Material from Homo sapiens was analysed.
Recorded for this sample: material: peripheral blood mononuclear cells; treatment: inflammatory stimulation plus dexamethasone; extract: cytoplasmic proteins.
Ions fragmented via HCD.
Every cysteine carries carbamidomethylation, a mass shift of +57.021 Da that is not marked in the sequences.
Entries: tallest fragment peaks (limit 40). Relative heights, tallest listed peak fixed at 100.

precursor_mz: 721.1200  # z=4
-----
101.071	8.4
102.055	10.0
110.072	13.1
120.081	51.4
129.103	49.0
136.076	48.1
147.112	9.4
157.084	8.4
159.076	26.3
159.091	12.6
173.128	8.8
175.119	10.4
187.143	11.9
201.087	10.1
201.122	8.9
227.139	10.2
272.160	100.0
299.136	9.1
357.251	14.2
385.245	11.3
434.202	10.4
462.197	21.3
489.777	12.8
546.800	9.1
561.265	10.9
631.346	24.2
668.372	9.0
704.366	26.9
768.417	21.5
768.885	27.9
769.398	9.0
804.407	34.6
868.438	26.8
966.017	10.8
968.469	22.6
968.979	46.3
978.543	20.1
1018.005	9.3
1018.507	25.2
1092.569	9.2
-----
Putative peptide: TGLIPSNYVAEQAESIDNPLHEAAKRG via the M+1 peak [probable]
Elemental formula: C124H198N36O43 | Calculated mass: 2879.4413 Da | Intensity explained: 74% | Cleavages seen: 13 of 26 | From protein: Osteoclast-stimulating factor 1 (OSTF1, Q92882) | Organism: Homo sapiens | Measured neutral mass: 2880.451 Da (M+1 peak) | Order not fixed by the main ion series: T1-G2, P5-Y8, A10-E11, S15-D17, P19-L20, E22-G27
Marked peaks: 101.071 = immonium Q | 102.055 = immonium E | 110.072 = immonium H | 136.076 = immonium Y | 159.076 = b2 | 173.128 = int. SI-CO | 201.087 = int. AE | 201.122 = int. SI | 272.160 = b3 | 299.136 = int. PSN | 357.251 = a4 | 385.245 = b4 | 462.197 = int. PSNY | 489.777 = y9++ | 546.800 = y10++ | 561.265 = int. PSNYV | 631.346 = y6 | 704.366 = y13++ | 768.417 = y7 | 768.885 = y14++ | 804.407 = y15++ | 868.438 = y16++ | 968.469 = y18++ | 968.979 = y18++ 13C | 978.543 = y9 | 1018.005 = y19++ | 1018.507 = y19++ 13C